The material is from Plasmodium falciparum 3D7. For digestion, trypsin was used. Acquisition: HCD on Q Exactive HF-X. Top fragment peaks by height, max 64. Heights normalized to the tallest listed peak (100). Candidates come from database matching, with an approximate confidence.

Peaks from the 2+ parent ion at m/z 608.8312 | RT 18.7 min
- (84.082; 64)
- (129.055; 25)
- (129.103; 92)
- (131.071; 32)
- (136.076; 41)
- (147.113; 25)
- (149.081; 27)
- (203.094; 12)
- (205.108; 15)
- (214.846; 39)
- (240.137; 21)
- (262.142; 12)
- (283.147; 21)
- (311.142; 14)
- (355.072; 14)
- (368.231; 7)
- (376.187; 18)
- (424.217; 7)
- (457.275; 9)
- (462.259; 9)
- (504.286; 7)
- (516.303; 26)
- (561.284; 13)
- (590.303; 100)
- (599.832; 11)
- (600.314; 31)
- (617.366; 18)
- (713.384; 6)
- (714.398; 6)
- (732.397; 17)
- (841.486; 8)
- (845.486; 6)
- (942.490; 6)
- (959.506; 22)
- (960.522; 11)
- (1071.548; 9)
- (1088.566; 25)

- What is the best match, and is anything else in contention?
  KENIDLKNDK [very high, 99%]

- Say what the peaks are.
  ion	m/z
y1-H2O	129.103
imm K-NH3	84.082
p-NH3++	600.314
y1	147.113
y9	1088.566
b2-H2O	240.137
y3	376.187
y5	617.366
y6	732.397
y2	262.142
p-H2O++	599.832
y9-NH3	1071.548
b7	841.486
y4	504.286
y7	845.486
y8-NH3	942.490
b6	713.384

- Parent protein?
  Heat shock protein 70 (PF3D7_1134000, Q8II24), residues 281 to 290.

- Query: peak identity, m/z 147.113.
  m/z 147.113 is identified as y1, representing the last residue (K), charge 1+.